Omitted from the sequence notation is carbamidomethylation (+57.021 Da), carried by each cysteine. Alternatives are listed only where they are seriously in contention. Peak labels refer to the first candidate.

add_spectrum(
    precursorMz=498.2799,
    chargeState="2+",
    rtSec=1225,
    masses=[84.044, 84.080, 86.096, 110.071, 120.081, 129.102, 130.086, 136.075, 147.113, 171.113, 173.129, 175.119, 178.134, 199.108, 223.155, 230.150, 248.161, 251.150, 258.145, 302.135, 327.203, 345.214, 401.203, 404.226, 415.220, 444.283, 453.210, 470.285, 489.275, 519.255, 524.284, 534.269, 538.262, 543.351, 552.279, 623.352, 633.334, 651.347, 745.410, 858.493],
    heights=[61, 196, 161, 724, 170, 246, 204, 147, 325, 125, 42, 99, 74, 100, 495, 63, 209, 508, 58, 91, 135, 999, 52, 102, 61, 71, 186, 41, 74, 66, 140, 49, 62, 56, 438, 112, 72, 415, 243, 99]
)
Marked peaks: 147.11: y1, 248.16: y2, 345.21: y3, 444.28: y4, 543.35: y5, 745.41: y7, 858.49: y8, 251.15: b2, 453.21: b4, 552.28: b5, 651.35: b6, 129.10: y1-H2O, 130.09: y1-NH3, 230.15: y2-H2O, 327.20: y3-H2O, 534.27: b5-H2O, 633.33: b6-H2O, 223.16: a2, 524.28: a5, 623.35: a6, 489.28: precursor-H2O(2+), 171.11: internal PT-CO, 199.11: internal PT, 302.14: internal SDV, 401.20: internal SDVV, 415.22: internal LSDV, 84.08: Imm-K-NH3, 86.10: Imm-L/I, 110.07: Imm-H
Hits:
1. HLSDVVPTK - 99%
Mods: none; Matched intensity: 88%; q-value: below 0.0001; Stretches of unproven order: S3-D4

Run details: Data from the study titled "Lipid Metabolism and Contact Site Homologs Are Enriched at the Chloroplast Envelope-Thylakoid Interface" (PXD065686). Organism(s): Lathyrus oleraceus. The sample: material: chloroplast membrane fraction; extract: sucrose gradient membrane fraction, in-gel tryptic digest. Digestion was done with trypsin. Tandem mass spectra were obtained on Orbitrap Eclipse.